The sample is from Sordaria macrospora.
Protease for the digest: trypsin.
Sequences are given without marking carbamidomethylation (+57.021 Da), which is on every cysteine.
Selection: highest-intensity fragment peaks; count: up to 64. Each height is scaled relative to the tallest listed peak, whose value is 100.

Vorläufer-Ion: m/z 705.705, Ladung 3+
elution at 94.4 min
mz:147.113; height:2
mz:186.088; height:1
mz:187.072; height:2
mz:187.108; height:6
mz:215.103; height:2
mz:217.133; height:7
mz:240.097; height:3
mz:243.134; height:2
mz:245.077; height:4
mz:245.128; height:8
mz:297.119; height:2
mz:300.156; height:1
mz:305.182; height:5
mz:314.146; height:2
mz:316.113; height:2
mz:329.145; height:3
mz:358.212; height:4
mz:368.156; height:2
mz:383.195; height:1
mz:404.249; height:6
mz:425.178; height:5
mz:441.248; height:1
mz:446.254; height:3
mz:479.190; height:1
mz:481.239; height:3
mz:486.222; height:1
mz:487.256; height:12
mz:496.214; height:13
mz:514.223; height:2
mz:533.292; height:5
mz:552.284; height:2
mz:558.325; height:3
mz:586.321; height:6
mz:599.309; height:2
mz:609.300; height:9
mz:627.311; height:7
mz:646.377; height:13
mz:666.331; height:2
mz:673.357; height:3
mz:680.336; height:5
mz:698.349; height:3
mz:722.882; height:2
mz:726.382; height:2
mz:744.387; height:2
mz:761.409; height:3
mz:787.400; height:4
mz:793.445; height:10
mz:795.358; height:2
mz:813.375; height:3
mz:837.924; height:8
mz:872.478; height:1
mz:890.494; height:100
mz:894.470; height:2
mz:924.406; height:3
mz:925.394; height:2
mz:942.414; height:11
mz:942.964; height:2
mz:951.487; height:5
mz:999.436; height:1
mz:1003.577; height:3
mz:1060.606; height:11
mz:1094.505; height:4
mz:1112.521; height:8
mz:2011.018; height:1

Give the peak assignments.
y8 = 890.494, y6 = 646.377, b5-H2O = 496.214, int PFLE = 487.256, b9 = 942.414, y10 = 1060.606, y7 = 793.445, b6-H2O = 609.300, b11 = 1112.521, int PF = 245.128, b6 = 627.311, int PF-CO = 217.133, y4 = 404.249, int VS = 187.108, int PFLEV = 586.321, y3 = 305.182, b7-H2O = 680.336, b4-H2O = 425.178, y5 = 533.292, int IPF = 358.212, int DE = 245.077, b11-H2O = 1094.505, b8 = 813.375, b9-H2O = 924.406, b2-H2O = 240.097, y9 = 1003.577, int PFLEVS = 673.357, b7 = 698.349, b8-H2O = 795.358, b5 = 514.223, int QGQ = 314.146, int ADE = 316.113, b3-H2O = 297.119, int AD = 187.072, b9-NH3 = 925.394, int EL = 243.134, y1 = 147.113, y8-H2O = 872.478, int LAD = 300.156, int QG = 186.088

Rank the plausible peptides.
EQGQALADELGIPFLEVSAK (prob. 99%)

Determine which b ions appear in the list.
b5, b6, b7, b8, b9 and b11.

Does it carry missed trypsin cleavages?
There are none.